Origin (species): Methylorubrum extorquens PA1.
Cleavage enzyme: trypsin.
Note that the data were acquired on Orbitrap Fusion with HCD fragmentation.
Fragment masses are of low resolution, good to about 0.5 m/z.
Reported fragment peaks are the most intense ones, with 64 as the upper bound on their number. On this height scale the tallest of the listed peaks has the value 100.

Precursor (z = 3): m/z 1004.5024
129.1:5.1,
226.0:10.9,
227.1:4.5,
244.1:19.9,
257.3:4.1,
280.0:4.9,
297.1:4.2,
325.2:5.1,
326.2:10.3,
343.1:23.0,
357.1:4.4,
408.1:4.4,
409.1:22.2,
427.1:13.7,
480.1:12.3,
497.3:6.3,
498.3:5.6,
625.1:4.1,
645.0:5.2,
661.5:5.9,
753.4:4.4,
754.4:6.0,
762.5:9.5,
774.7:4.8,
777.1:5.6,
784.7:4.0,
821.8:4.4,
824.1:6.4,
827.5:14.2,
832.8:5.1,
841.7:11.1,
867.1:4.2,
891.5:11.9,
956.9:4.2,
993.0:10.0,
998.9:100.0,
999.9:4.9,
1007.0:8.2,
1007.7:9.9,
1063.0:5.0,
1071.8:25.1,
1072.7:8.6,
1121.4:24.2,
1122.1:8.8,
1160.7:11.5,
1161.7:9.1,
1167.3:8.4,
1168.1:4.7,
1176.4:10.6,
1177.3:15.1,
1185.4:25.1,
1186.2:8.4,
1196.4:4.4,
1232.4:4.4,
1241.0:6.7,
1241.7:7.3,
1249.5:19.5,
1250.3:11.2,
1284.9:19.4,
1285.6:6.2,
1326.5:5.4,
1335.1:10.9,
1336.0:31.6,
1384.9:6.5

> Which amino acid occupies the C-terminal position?
K, lysine.

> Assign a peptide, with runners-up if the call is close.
{"QDVTAQQVETMVETYKGVIETGGGTIEK": "confident, 99%"}

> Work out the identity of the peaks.
y20++ (1071.8), y22++ (1185.4), y21++ (1121.4), b3 (343.1), b2 (244.1), y23++ (1249.5), y24++ (1284.9), b4-NH3 (427.1), y9 (891.5), y12 (1160.7), y16++ (841.7), b2-H2O (226.0), y25++ (1335.1), b21++ or y22-H2O++ (1176.4), b3-NH3 (326.2), y8 (762.5), y12 iso1 (1161.7), b21-H2O++ (1167.3), y19++ (1007.0), y26++ (1384.9), b5-H2O (497.3), b7-NH3 (754.4), y7 (661.5), y15++ (777.1), y13++ (645.0), y1-H2O (129.1), b3-H2O (325.2), b7-H2O (753.4)

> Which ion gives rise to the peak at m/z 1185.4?
m/z 1185.4 is identified as y22++, representing the last 22 residues (QVETMVETYKGVIETGGGTIEK), charge 2+.

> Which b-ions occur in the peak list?
b2 and b3.